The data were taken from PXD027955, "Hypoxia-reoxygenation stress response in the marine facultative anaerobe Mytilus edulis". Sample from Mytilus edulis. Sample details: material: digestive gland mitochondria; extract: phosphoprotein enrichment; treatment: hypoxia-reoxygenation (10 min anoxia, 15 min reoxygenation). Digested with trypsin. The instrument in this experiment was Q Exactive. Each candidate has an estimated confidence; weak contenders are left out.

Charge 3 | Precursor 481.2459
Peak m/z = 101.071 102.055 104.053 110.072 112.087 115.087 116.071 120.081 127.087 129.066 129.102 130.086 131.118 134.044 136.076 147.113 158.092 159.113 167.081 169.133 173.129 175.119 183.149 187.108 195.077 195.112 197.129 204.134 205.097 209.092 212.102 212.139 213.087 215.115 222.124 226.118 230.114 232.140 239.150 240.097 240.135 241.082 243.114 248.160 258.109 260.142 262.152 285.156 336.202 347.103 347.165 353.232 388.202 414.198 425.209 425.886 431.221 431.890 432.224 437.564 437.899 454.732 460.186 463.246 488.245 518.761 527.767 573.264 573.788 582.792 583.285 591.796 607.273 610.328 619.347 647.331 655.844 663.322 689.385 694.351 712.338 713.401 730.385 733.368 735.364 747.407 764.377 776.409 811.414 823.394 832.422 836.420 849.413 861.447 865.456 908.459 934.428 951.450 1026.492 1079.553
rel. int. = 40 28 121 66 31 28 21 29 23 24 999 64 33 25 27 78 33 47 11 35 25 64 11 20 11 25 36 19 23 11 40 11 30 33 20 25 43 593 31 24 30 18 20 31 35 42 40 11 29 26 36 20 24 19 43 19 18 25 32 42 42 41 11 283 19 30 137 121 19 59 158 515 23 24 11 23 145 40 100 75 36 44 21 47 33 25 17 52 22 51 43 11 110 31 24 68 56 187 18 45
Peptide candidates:
* MKQEPVRPEDGR (prob. 0.99)
Theoretical neutral mass: 1440.7143 Da | Explained intensity: 49% | Protein: RHOA (MEDL_52839, A0A8S3U317) | Residues: 223-234 | Precursor neutral mass: 1440.716 Da
Fragment annotation: 101.071 imm. Q, 102.055 imm. E, 104.053 imm. M, 112.087 imm. R-NH3, 158.092 y1-NH3, 169.133 internal-PV-CO, 175.119 y1, 197.129 internal-PV, 215.115 y2-NH3, 230.114 internal-QE-CO, 232.140 y2, 240.097 internal-QE-H2O, 243.114 b2-NH3, 258.109 internal-QE, 260.142 b2, 347.165 y3, 353.232 internal-PVR, 388.202 b3, 437.564 y11+++, 437.899 y11+++ 13C, 454.732 y8-NH3++, 463.246 y8++, 518.761 y9-H2O++, 527.767 y9++, 573.264 y5, 582.792 y10-H2O++, 583.285 y10-NH3++, 591.796 y10++, 647.331 y11-NH3++, 655.844 y11++, 694.351 internal-PVRPED, 712.338 y6-NH3, 908.459 y8-NH3